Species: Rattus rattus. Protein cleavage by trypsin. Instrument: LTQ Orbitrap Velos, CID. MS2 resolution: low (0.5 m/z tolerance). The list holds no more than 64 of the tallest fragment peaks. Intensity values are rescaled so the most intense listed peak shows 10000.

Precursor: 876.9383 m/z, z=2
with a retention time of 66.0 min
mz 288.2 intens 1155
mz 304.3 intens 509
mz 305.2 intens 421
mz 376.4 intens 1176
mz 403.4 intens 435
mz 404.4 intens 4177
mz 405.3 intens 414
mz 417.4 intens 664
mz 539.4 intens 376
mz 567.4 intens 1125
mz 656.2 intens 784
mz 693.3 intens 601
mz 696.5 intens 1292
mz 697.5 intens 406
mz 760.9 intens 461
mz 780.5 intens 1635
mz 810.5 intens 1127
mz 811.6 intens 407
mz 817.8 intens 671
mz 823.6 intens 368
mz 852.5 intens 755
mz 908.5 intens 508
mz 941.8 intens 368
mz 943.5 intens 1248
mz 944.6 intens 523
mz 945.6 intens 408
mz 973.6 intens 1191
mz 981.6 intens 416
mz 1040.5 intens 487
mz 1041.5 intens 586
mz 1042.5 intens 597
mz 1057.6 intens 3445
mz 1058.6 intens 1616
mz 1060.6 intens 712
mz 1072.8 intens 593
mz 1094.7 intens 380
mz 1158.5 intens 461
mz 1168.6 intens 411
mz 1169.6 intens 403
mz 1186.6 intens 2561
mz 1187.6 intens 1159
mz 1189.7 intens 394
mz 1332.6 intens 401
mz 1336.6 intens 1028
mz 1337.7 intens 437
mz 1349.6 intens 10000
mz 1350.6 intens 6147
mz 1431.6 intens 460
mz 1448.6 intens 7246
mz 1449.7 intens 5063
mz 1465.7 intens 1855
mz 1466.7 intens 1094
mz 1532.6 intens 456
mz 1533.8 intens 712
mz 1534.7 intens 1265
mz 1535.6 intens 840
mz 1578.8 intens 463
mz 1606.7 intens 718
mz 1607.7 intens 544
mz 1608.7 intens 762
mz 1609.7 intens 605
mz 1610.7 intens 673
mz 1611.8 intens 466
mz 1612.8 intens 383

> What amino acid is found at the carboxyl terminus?
Residue: arginine (R).

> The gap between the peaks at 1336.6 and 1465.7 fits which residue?
Spacing 129.1 -> glutamate (E), residue mass 129.0.

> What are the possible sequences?
[+304.2054]-VYENYSFEELR
Conf.: 0.99

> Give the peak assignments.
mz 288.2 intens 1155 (y2)
mz 304.3 intens 509 (?)
mz 305.2 intens 421 (?)
mz 376.4 intens 1176 (a1)
mz 403.4 intens 435 (?)
mz 404.4 intens 4177 (b1)
mz 405.3 intens 414 (b1 iso1)
mz 417.4 intens 664 (y3)
mz 539.4 intens 376 (a2)
mz 567.4 intens 1125 (b2)
mz 656.2 intens 784 (?)
mz 693.3 intens 601 (y5)
mz 696.5 intens 1292 (b3)
mz 697.5 intens 406 (b3 iso1)
mz 760.9 intens 461 (?)
mz 780.5 intens 1635 (y6)
mz 810.5 intens 1127 (b4)
mz 811.6 intens 407 (b4 iso1)
mz 817.8 intens 671 (?)
mz 823.6 intens 368 (?)
mz 852.5 intens 755 (?)
mz 908.5 intens 508 (?)
mz 941.8 intens 368 (?)
mz 943.5 intens 1248 (y7)
mz 944.6 intens 523 (y7 iso1)
mz 945.6 intens 408 (?)
mz 973.6 intens 1191 (b5)
mz 981.6 intens 416 (?)
mz 1040.5 intens 487 (y8-NH3)
mz 1041.5 intens 586 (?)
mz 1042.5 intens 597 (b6-H2O)
mz 1057.6 intens 3445 (y8)
mz 1058.6 intens 1616 (y8 iso1)
mz 1060.6 intens 712 (b6)
mz 1072.8 intens 593 (?)
mz 1094.7 intens 380 (?)
mz 1158.5 intens 461 (?)
mz 1168.6 intens 411 (y9-H2O)
mz 1169.6 intens 403 (?)
mz 1186.6 intens 2561 (y9)
mz 1187.6 intens 1159 (y9 iso1)
mz 1189.7 intens 394 (b7-H2O)
mz 1332.6 intens 401 (y10-NH3)
mz 1336.6 intens 1028 (b8)
mz 1337.7 intens 437 (b8 iso1)
mz 1349.6 intens 10000 (y10)
mz 1350.6 intens 6147 (y10 iso1)
mz 1431.6 intens 460 (?)
mz 1448.6 intens 7246 (b9-NH3)
mz 1449.7 intens 5063 (b9-NH3 iso1)
mz 1465.7 intens 1855 (b9)
mz 1466.7 intens 1094 (b9 iso1)
mz 1532.6 intens 456 (?)
mz 1533.8 intens 712 (?)
mz 1534.7 intens 1265 (?)
mz 1535.6 intens 840 (?)
mz 1578.8 intens 463 (b10)
mz 1606.7 intens 718 (?)
mz 1607.7 intens 544 (?)
mz 1608.7 intens 762 (?)
mz 1609.7 intens 605 (?)
mz 1610.7 intens 673 (?)
mz 1611.8 intens 466 (?)
mz 1612.8 intens 383 (?)

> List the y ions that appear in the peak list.
y2, y3, y5, y6, y7, y8, y9 and y10.